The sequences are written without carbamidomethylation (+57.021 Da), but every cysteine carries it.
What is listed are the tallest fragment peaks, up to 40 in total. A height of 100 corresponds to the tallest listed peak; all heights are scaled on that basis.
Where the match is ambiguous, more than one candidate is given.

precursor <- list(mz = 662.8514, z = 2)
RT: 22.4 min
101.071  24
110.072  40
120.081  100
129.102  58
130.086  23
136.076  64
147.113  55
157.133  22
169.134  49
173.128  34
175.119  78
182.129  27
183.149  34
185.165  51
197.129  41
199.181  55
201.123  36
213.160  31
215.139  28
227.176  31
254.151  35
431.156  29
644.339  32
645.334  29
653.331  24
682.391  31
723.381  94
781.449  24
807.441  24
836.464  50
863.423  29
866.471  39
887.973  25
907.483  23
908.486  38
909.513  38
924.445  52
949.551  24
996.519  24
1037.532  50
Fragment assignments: {"y1": 175.119, "y5": 653.331, "y8": 996.519, "b2": 201.123, "a2": 173.128, "imm Q": 101.071, "imm Y": 136.076}
Proposed sequence: SIQMLVIDYSR, probability 90%
Theoretical neutral mass: 1323.6857 Da
Mass error: +1.9 ppm
Share of listed intensity explained: 18%
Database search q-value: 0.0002
Protein: Transcriptional regulator, LuxR family (VC_A0952, Q9KKZ8)
Location: 53-63
Protein's organism: Vibrio cholerae
Precursor neutral mass: 1323.688 Da
Order taken from the database: S1-I2, M4-V6, I7-S10

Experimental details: This one is from Vibrio cholerae O1 biovar El Tor str. N16961. Digest: trypsin. MS/MS acquired on Orbitrap Fusion Lumos.